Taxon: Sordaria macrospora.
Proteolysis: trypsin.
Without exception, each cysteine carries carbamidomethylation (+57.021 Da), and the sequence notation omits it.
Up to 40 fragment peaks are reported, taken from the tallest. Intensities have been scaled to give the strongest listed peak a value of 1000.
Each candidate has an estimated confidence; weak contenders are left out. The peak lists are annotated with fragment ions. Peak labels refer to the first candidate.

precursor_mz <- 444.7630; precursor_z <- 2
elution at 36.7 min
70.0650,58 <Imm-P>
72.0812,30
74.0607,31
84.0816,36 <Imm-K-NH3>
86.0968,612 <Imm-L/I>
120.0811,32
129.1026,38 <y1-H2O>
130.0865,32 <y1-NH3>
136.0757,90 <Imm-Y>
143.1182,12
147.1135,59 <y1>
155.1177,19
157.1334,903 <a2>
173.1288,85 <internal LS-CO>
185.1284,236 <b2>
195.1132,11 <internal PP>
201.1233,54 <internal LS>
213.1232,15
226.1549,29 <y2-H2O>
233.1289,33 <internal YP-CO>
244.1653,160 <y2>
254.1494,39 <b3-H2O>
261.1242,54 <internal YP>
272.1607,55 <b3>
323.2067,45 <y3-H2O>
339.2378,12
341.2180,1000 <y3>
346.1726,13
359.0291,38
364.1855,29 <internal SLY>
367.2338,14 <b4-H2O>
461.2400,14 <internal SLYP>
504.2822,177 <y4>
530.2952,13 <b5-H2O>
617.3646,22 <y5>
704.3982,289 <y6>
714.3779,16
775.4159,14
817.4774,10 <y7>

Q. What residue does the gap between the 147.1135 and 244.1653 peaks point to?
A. The two peaks differ by 97.0518; this matches proline (P), residue mass 97.0528.

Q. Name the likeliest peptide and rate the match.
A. ALSLYPPK
Estimated probability: 99%

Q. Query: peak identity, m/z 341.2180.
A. m/z 341.2180 is due to y3, that is, the last 3 residues (PPK), charge 1+.

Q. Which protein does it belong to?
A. USP domain-containing protein (SMACR_06496, A0A8S8ZJD6), residues 1054 to 1061.

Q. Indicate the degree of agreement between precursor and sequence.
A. Compared with the calculated m/z (444.7631), the error amounts to -0.2 ppm.